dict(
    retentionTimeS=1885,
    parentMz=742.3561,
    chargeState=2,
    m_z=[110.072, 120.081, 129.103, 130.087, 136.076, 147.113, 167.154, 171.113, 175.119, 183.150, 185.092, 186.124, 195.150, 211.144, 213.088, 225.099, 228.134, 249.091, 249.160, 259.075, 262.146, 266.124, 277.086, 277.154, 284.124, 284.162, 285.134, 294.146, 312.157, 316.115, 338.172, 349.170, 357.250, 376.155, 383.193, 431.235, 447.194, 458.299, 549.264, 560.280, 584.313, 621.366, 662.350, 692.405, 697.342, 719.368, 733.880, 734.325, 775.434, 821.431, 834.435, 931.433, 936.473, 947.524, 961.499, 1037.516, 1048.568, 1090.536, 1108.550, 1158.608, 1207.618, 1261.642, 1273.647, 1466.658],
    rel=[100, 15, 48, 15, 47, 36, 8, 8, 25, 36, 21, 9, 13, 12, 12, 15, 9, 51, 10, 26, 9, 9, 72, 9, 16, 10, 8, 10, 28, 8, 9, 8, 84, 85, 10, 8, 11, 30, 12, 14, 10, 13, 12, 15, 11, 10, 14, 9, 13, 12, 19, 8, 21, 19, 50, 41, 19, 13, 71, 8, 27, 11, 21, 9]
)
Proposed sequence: M(+15.99)EVATDEAYTPIK [99%]
Theoretical neutral mass: 1482.6912 Da; Backbone bonds with an ion: 10 of 12; Precursor neutral mass: 1482.698 Da; Stretches of unproven order: M1-E2, P11-I12
Identified fragments: 129.103 is y1-H2O, 130.087 is y1-NH3, 136.076 is immonium Y, 147.113 is y1, 171.113 is int VA, 183.150 is int PI-CO, 211.144 is int PI, 213.088 is b2-CH4SO, 249.091 is a2, 259.075 is b2-H2O, 277.086 is b2, 312.157 is b3-CH4SO, 316.115 is int DEA, 357.250 is y3, 376.155 is b3, 383.193 is b4-CH4SO, 447.194 is b4, 458.299 is y4, 621.366 is y5, 692.405 is y6, 821.431 is y7, 936.473 is y8, 1037.516 is y9, 1090.536 is y10-H2O, 1108.550 is y10, 1207.618 is y11

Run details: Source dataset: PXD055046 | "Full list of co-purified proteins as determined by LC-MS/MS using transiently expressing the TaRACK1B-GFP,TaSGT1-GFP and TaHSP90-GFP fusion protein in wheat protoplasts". Derived from Triticum aestivum. Conditions of this sample: material: protoplasts; genotype: transient expression of TaSGT1-GFP; treatment: bait TaSGT1-GFP; time: 16 h after transfection; extract: immunoprecipitation eluate. Digestion was done with trypsin. Fragmentation type: HCD.